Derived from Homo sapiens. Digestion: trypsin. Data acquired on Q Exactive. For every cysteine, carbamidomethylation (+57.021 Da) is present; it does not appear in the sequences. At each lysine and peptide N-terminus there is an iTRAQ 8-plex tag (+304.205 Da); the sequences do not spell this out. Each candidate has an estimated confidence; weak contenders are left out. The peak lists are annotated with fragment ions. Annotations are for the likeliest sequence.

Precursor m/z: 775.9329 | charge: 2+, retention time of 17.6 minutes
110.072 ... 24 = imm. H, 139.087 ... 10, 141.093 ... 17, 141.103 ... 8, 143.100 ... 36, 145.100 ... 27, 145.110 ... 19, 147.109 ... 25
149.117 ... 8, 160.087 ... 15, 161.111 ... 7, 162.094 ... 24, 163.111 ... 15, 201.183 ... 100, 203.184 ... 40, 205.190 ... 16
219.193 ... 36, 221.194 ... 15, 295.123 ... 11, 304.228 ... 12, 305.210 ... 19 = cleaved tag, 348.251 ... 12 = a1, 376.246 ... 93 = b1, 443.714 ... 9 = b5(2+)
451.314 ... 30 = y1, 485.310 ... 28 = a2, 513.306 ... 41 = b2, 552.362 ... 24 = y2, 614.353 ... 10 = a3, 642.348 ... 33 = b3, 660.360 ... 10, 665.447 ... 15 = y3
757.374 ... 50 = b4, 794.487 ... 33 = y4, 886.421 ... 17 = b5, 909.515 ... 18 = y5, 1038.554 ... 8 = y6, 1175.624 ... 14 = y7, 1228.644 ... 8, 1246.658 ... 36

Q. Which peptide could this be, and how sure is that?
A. AHEN[Deamidated]EITK [99%]

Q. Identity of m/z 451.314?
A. Peak m/z 451.314 -> y1: the last residue (K), charge 1+.

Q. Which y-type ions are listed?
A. y1, y2, y3, y4, y5, y6 and y7.